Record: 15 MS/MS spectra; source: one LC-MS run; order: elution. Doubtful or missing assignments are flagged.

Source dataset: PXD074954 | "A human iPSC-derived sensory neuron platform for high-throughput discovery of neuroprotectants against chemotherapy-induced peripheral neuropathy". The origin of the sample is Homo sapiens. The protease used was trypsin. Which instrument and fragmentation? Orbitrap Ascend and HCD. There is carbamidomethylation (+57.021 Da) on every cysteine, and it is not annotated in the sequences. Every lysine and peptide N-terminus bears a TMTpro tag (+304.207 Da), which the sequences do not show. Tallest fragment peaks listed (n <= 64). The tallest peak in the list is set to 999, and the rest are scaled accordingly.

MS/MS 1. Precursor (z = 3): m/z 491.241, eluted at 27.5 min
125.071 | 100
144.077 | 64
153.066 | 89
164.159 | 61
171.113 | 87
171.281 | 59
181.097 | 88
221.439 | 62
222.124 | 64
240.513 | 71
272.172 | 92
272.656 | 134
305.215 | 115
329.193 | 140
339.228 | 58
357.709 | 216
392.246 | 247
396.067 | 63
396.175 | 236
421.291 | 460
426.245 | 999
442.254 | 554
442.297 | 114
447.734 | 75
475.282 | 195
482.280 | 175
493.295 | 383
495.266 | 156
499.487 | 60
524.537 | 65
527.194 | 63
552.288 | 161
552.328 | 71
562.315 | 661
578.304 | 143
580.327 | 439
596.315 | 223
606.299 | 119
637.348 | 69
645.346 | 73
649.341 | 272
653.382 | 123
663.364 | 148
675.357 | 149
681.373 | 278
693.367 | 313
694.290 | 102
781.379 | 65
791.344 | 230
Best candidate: STSTPTS(+79.97)PGPR [very high]
Monoisotopic mass: 1470.7040 Da | Bonds covered: 8 of 10 | Protein: Ataxin-2-like protein (ATXN2L, Q8WWM7) | Residues the ladder does not order: T6-S7, P10-R11
Labelled peaks: y4 at 426.245 | b3-H2O at 562.315 | b3 at 580.327 | b2 at 493.295 | y7-H3PO4 at 693.367 | b4 at 681.373 | b1 at 392.246 | y7²⁺ at 396.175 | y7 at 791.344 | y6-H3PO4 at 596.315 | b2-H2O at 475.282 | y5-H3PO4 at 495.266 | b4-H2O at 663.364 | y3 at 329.193 | a4 at 653.382 | whole tag at 305.215 | y6 at 694.290 | y2 at 272.172 | a3 at 552.328

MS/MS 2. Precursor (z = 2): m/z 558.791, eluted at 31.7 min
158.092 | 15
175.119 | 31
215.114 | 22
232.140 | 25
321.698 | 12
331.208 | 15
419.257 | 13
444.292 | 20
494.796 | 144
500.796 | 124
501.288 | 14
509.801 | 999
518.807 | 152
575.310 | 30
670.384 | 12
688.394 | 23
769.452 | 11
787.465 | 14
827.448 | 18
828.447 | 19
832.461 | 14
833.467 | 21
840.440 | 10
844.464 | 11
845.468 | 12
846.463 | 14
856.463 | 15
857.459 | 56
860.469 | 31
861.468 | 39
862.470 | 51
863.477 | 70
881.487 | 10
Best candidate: NSS(+79.97)IVGR [low]; NS(+79.97)SIVGR [low]
Labelled peaks for the leading candidate: parent-H3PO4²⁺ at 509.801 | y1 at 175.119 | b3-H3PO4 at 575.310 | y2 at 232.140 | b4-H3PO4 at 688.394 | y2-NH3 at 215.114 | y4 at 444.292 | y1-NH3 at 158.092 | y3 at 331.208 | b5-H3PO4 at 787.465 | b1 at 419.257

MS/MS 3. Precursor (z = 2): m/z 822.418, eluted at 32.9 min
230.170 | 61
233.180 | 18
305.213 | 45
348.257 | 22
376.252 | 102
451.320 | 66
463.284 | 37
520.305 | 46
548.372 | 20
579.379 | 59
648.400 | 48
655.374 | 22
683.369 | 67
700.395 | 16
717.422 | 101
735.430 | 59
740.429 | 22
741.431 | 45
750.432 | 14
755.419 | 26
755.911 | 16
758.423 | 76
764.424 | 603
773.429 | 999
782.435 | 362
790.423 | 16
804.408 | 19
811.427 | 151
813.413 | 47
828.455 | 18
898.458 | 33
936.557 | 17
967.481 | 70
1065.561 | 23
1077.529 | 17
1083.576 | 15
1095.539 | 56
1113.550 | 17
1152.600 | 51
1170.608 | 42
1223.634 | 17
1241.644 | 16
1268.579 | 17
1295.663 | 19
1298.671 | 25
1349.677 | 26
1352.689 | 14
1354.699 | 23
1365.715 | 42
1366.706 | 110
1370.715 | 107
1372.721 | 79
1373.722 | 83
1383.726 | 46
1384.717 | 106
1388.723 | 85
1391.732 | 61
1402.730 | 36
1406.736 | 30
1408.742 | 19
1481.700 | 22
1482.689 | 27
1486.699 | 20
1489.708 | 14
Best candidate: ASGYQSS(+79.97)QK [very high]
Monoisotopic mass: 1642.8213 Da | Bonds covered: 8 of 8 | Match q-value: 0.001 | Protein: Hepatoma-derived growth factor (HDGF, P51858) | Residues the ladder does not order: none
Labelled peaks: parent-H3PO4²⁺ at 773.429 | b5 at 811.427 | b1 at 376.252 | b7-H3PO4 at 967.481 | b4 at 683.369 | y1 at 451.320 | y4-H3PO4 at 735.430 | y2 at 579.379 | b8-H3PO4 at 1095.539 | y3-H3PO4 at 648.400 | parent-H2O²⁺ at 813.413 | b3 at 520.305 | whole tag at 305.213 | y8-H3PO4 at 1170.608 | b2 at 463.284 | b6 at 898.458 | a4 at 655.374 | a1 at 348.257 | y8 at 1268.579 | y7-H3PO4 at 1083.576

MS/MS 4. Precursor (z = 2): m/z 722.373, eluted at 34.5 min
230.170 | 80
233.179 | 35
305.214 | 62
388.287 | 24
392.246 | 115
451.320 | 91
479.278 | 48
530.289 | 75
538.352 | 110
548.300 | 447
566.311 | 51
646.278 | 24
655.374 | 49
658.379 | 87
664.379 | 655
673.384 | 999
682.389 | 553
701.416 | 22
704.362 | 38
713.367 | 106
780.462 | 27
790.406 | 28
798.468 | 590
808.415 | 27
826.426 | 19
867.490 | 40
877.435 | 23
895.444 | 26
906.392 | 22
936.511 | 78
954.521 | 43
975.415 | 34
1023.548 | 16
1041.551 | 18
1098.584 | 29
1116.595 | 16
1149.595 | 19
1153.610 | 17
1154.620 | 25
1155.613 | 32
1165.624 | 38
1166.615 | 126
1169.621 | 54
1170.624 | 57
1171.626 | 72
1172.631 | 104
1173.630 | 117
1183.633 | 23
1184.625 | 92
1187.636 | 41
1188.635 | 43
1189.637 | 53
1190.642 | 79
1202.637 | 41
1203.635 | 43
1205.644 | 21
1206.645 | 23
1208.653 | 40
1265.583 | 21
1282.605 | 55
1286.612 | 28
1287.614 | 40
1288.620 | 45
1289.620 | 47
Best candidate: SSS(+79.97)PYSK [very high]
Monoisotopic mass: 1442.7304 Da | Bonds covered: 6 of 6 | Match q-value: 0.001 | Protein: Bcl-2-associated transcription factor 1 (BCLAF1, Q9NYF8) | Residues the ladder does not order: none
Labelled peaks: parent-H3PO4²⁺ at 673.384 | y4 at 798.468 | b3-H3PO4 at 548.300 | b1 at 392.246 | y2 at 538.352 | parent-H2O²⁺ at 713.367 | y1 at 451.320 | whole tag at 305.214 | b2 at 479.278 | y6-H3PO4 at 954.521 | y5-H3PO4 at 867.490 | b6-H2O at 975.415 | y4-H2O at 780.462 | b5-H3PO4 at 808.415 | b6-H3PO4 at 895.444 | b3 at 646.278 | b5 at 906.392 | y3 at 701.416

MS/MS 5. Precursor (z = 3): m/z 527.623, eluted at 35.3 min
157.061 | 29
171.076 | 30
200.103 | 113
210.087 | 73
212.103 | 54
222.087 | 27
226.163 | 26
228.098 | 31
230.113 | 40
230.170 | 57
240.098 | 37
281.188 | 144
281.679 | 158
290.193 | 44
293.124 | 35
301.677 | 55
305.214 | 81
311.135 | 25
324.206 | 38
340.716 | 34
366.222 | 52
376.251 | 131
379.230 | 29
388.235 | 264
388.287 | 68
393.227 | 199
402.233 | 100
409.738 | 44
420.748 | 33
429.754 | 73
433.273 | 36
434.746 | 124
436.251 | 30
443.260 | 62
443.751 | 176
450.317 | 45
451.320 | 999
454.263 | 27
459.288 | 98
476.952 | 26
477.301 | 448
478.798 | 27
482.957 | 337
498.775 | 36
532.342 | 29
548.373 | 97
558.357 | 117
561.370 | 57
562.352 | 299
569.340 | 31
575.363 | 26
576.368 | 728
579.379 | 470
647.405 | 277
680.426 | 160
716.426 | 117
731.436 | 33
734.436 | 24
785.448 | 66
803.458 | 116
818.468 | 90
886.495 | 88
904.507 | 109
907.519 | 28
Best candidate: ATVASS(+79.97)TQK [moderate]; ATVAS(+79.97)STQK [very low]
Protein: Septin-9 (SEPTIN9, Q9UHD8)
Labelled peaks for the leading candidate: y1 at 451.320 | b3 at 576.368 | y2 at 579.379 | b2 at 477.301 | y2-NH3 at 562.352 | b4 at 647.405 | y3 at 680.426 | y2-NH3²⁺ at 281.679 | b1 at 376.251 | b5-H2O at 716.426 | b3-H2O at 558.357 | b6-H3PO4 at 803.458 | b7-H3PO4 at 904.507 | b2-H2O at 459.288 | a3 at 548.373 | whole tag at 305.214 | y2-H2O at 561.370 | internal TQ-H2O at 212.103 | y2²⁺ at 290.193 | internal TQ at 230.113 | y3²⁺ at 340.716 | y6-H3PO4 at 907.519 | y6-H3PO4²⁺ at 454.263 | y1²⁺ at 226.163 | b5 at 734.436

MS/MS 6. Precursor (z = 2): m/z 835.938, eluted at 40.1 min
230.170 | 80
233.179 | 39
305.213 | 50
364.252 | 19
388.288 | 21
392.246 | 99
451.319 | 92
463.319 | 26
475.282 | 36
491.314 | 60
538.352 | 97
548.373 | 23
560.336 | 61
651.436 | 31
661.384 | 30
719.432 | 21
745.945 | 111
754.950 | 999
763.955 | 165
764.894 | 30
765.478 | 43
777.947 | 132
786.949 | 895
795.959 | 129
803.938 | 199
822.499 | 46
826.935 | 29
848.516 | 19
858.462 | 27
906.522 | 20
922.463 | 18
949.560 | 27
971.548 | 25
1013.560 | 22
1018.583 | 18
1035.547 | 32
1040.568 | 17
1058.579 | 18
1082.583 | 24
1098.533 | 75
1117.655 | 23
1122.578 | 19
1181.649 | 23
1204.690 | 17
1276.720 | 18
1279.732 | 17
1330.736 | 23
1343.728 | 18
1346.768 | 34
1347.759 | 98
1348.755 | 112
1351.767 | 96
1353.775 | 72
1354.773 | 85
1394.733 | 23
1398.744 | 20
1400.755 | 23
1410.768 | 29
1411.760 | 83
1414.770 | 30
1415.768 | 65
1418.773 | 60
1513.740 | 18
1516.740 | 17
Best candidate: SVS(+79.97)TM(+15.99)NLSK [very high]
Monoisotopic mass: 1669.8607 Da | Bonds covered: 7 of 8 | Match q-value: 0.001 | Protein: Ensconsin (MAP7, Q14244) | Residues the ladder does not order: T4-M5
Labelled peaks: parent-H3PO4²⁺ at 786.949 | parent-CH4SO²⁺ at 803.938 | b1 at 392.246 | y2 at 538.352 | y1 at 451.319 | b3-H3PO4 at 560.336 | b2 at 491.314 | whole tag at 305.213 | y4 at 765.478 | b7-H3PO4 at 1035.547 | y3 at 651.436 | b4-H3PO4 at 661.384 | parent-H2O²⁺ at 826.935 | y6-CH4SO at 949.560 | a2 at 463.319 | y7-H3PO4 at 1082.583 | y8-H3PO4 at 1181.649 | y6 at 1013.560 | b8-H3PO4 at 1122.578 | a1 at 364.252 | y5-CH4SO at 848.516 | b6-H3PO4 at 922.463

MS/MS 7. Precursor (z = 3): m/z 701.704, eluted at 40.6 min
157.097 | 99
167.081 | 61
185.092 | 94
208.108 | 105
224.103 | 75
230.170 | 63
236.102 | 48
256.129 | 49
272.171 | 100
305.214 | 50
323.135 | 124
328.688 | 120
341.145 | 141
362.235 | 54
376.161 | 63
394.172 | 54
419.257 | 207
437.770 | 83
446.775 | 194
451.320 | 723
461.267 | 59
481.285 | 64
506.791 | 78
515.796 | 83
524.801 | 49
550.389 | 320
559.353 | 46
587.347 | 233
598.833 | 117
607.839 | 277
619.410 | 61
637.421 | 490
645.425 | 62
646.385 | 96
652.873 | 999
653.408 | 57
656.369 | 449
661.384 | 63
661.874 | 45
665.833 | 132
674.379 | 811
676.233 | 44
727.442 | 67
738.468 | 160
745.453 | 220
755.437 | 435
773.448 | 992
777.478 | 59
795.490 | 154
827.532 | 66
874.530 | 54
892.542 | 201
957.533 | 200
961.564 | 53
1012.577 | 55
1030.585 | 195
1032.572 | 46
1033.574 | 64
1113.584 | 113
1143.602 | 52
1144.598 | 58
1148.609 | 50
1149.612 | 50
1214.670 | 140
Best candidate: GGPASVPSSS(+79.97)PGTSVK [high]
Monoisotopic mass: 2102.0906 Da | Bonds covered: 12 of 15 | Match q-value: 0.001 | Protein: Cytoplasmic dynein 1 light intermediate chain 2 (DYNC1LI2, O43237) | Residues the ladder does not order: P3-A4, P7-S8, S9-S10
Labelled peaks: b6 at 773.448 | b5 at 674.379 | y1 at 451.320 | y3 at 637.421 | b5-H2O at 656.369 | b6-H2O at 755.437 | y2 at 550.389 | b4 at 587.347 | a6 at 745.453 | b2 at 419.257 | y6 at 892.542 | b8 at 957.533 | y6²⁺ at 446.775 | y4 at 738.468 | y5 at 795.490 | y10²⁺ at 665.833 | b10-H3PO4 at 1113.584 | internal PS-CO at 157.097 | a5 at 646.385 | internal PS at 185.092 | y6-H2O²⁺ at 437.770 | y7-H3PO4²⁺ at 481.285 | internal PS-H2O at 167.081 | y3-H2O at 619.410 | y5-H2O at 777.478 | b1 at 362.235 | y6-H2O at 874.530 | y7-H3PO4 at 961.564 | whole tag at 305.214 | y8-H3PO4²⁺ at 524.801 | internal PAS at 256.129 | a4 at 559.353

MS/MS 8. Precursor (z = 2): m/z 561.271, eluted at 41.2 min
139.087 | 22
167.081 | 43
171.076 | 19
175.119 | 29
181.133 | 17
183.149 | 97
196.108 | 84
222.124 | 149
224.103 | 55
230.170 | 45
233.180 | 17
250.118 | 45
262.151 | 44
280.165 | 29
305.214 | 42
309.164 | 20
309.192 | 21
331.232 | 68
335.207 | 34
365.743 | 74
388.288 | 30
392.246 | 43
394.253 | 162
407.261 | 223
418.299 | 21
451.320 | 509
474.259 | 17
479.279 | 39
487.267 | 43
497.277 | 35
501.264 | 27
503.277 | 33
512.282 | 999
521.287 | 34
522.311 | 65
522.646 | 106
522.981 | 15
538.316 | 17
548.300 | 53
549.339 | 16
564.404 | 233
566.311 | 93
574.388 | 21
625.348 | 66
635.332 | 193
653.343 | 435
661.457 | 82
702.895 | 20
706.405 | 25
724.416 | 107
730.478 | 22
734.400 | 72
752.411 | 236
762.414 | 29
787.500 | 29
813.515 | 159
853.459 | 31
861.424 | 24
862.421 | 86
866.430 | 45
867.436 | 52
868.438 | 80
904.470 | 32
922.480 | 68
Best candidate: LMS(+79.97)GSSR [low]; LMSGS(+79.97)SR [very low]
Protein: FERM domain-containing protein 5 (FRMD5, Q7Z6J6)
Labelled peaks for the leading candidate: parent-H3PO4²⁺ at 512.282 | y2 at 262.151 | whole tag at 305.214 | b5-H3PO4 at 762.414 | y1 at 175.119 | b1 at 418.299 | b2 at 549.339

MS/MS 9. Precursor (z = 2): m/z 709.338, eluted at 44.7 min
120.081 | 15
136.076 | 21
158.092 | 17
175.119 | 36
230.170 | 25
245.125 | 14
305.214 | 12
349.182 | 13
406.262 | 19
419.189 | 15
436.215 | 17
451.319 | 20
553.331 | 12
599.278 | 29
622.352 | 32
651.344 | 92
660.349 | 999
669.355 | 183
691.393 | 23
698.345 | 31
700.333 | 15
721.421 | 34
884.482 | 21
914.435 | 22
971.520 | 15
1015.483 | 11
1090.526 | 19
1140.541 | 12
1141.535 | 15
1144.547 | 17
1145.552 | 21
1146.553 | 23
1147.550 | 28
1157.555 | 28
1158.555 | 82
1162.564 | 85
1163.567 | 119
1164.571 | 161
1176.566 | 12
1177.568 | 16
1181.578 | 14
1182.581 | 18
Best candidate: TFS(+79.97)VYSSSR [very high]
Monoisotopic mass: 1416.6611 Da | Bonds covered: 7 of 8 | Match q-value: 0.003 | Protein: Vacuolar protein sorting-associated protein 51 homolog (VPS51, Q9UID3) | Residues the ladder does not order: none
Labelled peaks: parent-H3PO4²⁺ at 660.349 | y1 at 175.119 | b4-H3PO4 at 721.421 | b3-H3PO4 at 622.352 | y6 at 698.345 | y5 at 599.278 | y8-H3PO4 at 914.435 | b5-H3PO4 at 884.482 | imm Y at 136.076 | b1 at 406.262 | y1-NH3 at 158.092 | y4 at 436.215 | parent-H2O²⁺ at 700.333 | b6-H3PO4 at 971.520 | y4-NH3 at 419.189 | imm F at 120.081 | y2-NH3 at 245.125 | y3 at 349.182 | whole tag at 305.214 | b2 at 553.331

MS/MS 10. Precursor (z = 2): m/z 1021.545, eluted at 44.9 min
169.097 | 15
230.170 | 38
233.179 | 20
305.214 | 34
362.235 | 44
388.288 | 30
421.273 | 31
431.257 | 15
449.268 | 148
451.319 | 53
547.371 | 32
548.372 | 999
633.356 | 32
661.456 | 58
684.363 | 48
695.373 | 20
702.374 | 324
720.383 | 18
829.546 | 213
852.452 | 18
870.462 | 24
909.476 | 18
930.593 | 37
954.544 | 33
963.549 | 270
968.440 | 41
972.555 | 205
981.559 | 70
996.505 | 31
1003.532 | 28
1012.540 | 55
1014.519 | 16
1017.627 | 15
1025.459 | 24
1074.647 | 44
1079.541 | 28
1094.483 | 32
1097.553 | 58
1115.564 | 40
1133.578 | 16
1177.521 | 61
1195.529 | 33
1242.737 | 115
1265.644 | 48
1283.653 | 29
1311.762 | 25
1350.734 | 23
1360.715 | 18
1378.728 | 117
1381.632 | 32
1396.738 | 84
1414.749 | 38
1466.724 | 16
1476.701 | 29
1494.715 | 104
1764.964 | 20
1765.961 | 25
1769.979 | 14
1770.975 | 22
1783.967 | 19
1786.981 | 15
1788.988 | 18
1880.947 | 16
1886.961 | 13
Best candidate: GSPSS(+79.97)PAGSTPAIPK [very high]
Monoisotopic mass: 2041.0742 Da | Bonds covered: 11 of 14 | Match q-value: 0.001 | Protein: Zinc finger protein 532 (ZNF532, Q9HCE3) | Residues the ladder does not order: P3-S4, P6-A7, P11-A12
Labelled peaks: y2 at 548.372 | b5-H3PO4 at 702.374 | y5 at 829.546 | parent-H3PO4²⁺ at 972.555 | b2 at 449.268 | y10 at 1242.737 | b13 at 1494.715 | b13-H3PO4 at 1396.738 | y3 at 661.456 | parent-H2O²⁺ at 1012.540 | y1 at 451.319 | y8 at 1074.647 | b1 at 362.235 | b7 at 968.440 | b10-H3PO4 at 1115.564 | y6 at 930.593 | whole tag at 305.214 | b10-H2O at 1195.529 | b4 at 633.356 | b9-H2O at 1094.483 | b12 at 1381.632 | a2 at 421.273 | b13-H2O at 1476.701 | b12-H3PO4 at 1283.653 | y11-H3PO4 at 1311.762 | b8 at 1025.459 | b7-H3PO4 at 870.462 | a13 at 1466.724 | b9-H3PO4 at 1014.519 | internal PA at 169.097 | y7 at 1017.627 | b2-H2O at 431.257

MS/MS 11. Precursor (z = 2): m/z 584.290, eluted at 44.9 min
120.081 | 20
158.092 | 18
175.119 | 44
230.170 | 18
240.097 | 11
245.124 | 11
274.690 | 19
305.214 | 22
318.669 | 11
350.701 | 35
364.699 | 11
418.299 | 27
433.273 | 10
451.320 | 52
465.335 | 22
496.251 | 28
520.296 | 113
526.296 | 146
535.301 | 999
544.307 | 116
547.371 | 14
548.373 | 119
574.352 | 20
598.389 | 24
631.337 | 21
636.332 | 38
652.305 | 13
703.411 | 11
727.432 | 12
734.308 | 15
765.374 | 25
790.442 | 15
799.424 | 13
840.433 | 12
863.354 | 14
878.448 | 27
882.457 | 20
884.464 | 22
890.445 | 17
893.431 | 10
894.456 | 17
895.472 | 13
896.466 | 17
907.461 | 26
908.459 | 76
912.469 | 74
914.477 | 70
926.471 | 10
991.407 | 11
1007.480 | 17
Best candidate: LSS(+79.97)FSSR [low]; LS(+79.97)SFSSR [low]
Protein: Arf-GAP with SH3 domain, ANK repeat and PH domain-containing protein 1 (ASAP1, Q9ULH1)
Labelled peaks for the leading candidate: parent-H3PO4²⁺ at 535.301 | y1 at 175.119 | y4 at 496.251 | b1 at 418.299 | whole tag at 305.214 | b3-H3PO4 at 574.352 | imm F at 120.081 | y1-NH3 at 158.092 | y6-H3PO4 at 652.305 | b6-H3PO4 at 895.472 | y2-NH3 at 245.124

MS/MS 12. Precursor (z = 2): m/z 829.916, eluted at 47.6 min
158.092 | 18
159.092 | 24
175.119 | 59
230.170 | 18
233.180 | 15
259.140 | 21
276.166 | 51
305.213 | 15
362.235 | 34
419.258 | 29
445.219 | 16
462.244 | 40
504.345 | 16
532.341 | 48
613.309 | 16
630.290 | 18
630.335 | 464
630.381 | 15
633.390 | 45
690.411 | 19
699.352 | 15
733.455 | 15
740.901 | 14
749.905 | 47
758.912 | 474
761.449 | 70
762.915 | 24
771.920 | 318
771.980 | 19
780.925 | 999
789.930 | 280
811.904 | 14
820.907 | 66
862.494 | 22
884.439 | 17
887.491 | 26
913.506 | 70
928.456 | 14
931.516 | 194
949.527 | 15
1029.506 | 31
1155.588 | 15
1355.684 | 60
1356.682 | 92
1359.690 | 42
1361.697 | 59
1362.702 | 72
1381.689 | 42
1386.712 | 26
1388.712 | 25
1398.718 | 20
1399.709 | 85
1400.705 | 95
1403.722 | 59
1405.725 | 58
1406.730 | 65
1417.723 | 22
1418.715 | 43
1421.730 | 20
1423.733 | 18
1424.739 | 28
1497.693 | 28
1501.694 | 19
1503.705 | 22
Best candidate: GGLTGATS(+79.97)PAWTR [very high]
Monoisotopic mass: 1657.8150 Da | Bonds covered: 11 of 12 | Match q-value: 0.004 | Protein: Isoform 2 of Voltage-dependent calcium channel beta subunit-associated regulatory protein (CBARP, Q8N350-4) | Residues the ladder does not order: P9-A10
Labelled peaks: parent-H3PO4²⁺ at 780.925 | y5 at 630.335 | b8-H3PO4 at 931.516 | b6 at 761.449 | parent-H2O²⁺ at 820.907 | y1 at 175.119 | y2 at 276.166 | b3 at 532.341 | b4 at 633.390 | y3 at 462.244 | b1 at 362.235 | b2 at 419.258 | imm W at 159.092 | b7 at 862.494 | y2-NH3 at 259.140 | b5 at 690.411 | y1-NH3 at 158.092 | y5-NH3 at 613.309 | y3-NH3 at 445.219 | a3 at 504.345 | whole tag at 305.213 | y6-H3PO4 at 699.352 | a6 at 733.455 | y9-H3PO4 at 928.456

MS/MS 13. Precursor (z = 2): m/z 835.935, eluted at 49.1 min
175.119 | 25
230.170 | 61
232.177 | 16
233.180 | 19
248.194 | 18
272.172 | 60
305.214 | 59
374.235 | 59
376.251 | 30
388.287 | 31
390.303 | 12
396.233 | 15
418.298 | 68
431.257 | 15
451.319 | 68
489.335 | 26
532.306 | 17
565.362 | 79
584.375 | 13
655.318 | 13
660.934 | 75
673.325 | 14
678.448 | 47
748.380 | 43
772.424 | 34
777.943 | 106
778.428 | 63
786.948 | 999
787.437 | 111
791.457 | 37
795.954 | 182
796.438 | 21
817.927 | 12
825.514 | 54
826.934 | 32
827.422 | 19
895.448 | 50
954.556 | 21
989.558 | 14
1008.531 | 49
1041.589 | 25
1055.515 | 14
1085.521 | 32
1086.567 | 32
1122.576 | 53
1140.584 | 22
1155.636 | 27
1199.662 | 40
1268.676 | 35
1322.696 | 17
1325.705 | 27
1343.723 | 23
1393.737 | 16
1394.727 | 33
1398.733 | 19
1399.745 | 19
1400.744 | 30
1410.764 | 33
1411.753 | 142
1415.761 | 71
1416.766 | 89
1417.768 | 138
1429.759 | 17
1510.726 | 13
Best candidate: S(+79.97)GTSEFLNK [very high]
Monoisotopic mass: 1669.8573 Da | Bonds covered: 7 of 8 | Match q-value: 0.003 | Protein: Endoplasmin (HSP90B1, P14625) | Residues the ladder does not order: G2-T3
Labelled peaks: parent-H3PO4²⁺ at 786.948 | y2 at 565.362 | y1 at 451.319 | whole tag at 305.214 | y4 at 825.514 | b8-H3PO4 at 1122.576 | b6-H3PO4 at 895.448 | b7-H3PO4 at 1008.531 | y3 at 678.448 | b5-H3PO4 at 748.380 | y8 at 1199.662 | parent-H2O²⁺ at 826.934 | y6 at 1041.589 | y5 at 954.556 | parent-NH3²⁺ at 827.422 | b3-H3PO4 at 532.306 | b2-H3PO4 at 431.257

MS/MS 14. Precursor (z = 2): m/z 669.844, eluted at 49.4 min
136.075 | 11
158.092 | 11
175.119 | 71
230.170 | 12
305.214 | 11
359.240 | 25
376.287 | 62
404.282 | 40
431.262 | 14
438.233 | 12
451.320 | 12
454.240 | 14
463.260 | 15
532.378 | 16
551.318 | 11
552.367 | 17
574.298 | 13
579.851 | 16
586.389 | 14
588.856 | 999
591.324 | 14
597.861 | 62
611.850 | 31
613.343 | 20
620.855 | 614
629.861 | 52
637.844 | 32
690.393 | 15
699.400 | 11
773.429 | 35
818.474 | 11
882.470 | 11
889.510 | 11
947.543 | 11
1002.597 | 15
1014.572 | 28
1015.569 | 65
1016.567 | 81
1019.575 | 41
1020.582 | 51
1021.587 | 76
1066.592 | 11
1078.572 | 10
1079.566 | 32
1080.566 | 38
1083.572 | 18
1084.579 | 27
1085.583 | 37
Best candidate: VM(+15.99)VYS(+79.97)ALR [very high]
Monoisotopic mass: 1337.6739 Da | Bonds covered: 4 of 7 | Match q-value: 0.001 | Protein: Gamma-secretase subunit APH-1A (APH1A, Q96BI3) | Residues the ladder does not order: V3-S5, A6-L7
Labelled peaks: parent-H3PO4²⁺ at 620.855 | y1 at 175.119 | a1 at 376.287 | b1 at 404.282 | parent-CH4SO²⁺ at 637.844 | y3 at 359.240 | y6-H3PO4 at 690.393 | b3-CH4SO at 586.389 | y5-H3PO4 at 591.324 | b2 at 551.318 | y1-NH3 at 158.092 | b7-H3PO4 at 1066.592 | whole tag at 305.214 | b5-H3PO4 at 882.470 | imm Y at 136.075

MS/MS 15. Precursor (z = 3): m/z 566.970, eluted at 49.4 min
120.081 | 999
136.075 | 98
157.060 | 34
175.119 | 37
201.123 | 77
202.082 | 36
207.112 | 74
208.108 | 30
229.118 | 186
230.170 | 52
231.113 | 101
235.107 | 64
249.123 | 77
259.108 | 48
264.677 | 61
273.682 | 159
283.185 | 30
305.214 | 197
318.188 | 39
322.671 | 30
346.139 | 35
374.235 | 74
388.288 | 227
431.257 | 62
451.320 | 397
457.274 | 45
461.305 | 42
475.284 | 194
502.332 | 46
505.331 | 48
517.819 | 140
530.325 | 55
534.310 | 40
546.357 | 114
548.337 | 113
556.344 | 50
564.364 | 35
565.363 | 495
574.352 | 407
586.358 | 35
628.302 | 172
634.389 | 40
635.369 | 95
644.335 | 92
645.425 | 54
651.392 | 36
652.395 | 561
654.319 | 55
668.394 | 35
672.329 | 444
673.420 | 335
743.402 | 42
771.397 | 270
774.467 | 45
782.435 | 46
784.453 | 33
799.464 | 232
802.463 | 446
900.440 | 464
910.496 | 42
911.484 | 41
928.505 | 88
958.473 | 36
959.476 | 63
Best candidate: S(+79.97)TVVEFSNK [high]; ST(+79.97)VVEFSNK [very low]
Monoisotopic mass: 1697.8886 Da | Bonds covered: 6 of 8 | Protein: Zinc finger protein 40 (HIVEP1, P15822) | Residues the ladder does not order: S1-V3
Labelled peaks for the leading candidate: imm F at 120.081 | y3 at 652.395 | y2 at 565.363 | b5 at 900.440 | b5-H3PO4 at 802.463 | b3 at 672.329 | b3-H3PO4 at 574.352 | y1 at 451.320 | b4-H3PO4 at 673.420 | b4 at 771.397 | y4 at 799.464 | whole tag at 305.214 | b2-H3PO4 at 475.284 | internal VE at 229.118 | y2-NH3 at 548.337 | y3-NH3 at 635.369 | a3 at 644.335 | y5 at 928.505 | internal TV at 201.123 | internal FS-CO at 207.112 | internal FS at 235.107 | b3-H2O at 654.319 | y4-NH3 at 782.435 | y5-H2O at 910.496 | a4 at 743.402 | y5-NH3 at 911.484 | y3-H2O at 634.389 | parent-H3PO4³⁺ at 534.310 | y3-NH3²⁺ at 318.188 | internal SN at 202.082 | y2²⁺ at 283.185